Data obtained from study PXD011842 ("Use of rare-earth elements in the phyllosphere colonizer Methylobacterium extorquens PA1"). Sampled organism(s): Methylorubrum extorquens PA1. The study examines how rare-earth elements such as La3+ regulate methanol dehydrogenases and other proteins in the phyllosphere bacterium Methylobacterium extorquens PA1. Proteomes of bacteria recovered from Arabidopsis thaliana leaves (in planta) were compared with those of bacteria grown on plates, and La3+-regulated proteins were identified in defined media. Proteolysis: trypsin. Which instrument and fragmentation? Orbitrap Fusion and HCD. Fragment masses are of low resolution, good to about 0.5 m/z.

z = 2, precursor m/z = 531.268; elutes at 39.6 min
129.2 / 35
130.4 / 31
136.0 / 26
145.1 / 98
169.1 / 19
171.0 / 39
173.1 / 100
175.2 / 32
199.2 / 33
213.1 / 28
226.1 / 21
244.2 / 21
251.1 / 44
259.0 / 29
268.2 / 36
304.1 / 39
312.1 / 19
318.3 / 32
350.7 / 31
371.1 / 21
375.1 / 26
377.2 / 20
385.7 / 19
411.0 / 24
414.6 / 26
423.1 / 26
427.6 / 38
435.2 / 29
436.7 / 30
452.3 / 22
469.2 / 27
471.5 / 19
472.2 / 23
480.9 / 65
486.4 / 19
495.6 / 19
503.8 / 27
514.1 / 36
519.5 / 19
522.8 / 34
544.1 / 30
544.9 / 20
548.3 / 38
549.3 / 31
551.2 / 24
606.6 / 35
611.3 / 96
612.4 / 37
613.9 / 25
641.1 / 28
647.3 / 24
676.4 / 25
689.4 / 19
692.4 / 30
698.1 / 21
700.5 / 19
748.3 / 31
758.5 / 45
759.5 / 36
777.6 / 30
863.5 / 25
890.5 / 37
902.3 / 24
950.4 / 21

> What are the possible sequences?
TPDTVLMER
Reliability: 99%

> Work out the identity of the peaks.
y8 2+ 480.9
b7 758.5
a2 171.0
y2 304.1
y4 548.3
b5 514.1
b2 199.2
y1 175.2
y6 748.3
y3 435.2
y7 863.5
y5 647.3

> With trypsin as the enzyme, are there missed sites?
No, none.

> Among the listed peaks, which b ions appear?
b2, b5 and b7.

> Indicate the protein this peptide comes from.
Cell division protein (ftsK, A0A2N9AL33), residues 200 to 208; it is shared, with other genes numbering 1.

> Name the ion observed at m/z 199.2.
Assignment for m/z 199.2: b2, i.e. the first 2 residues (TP), charge 1+.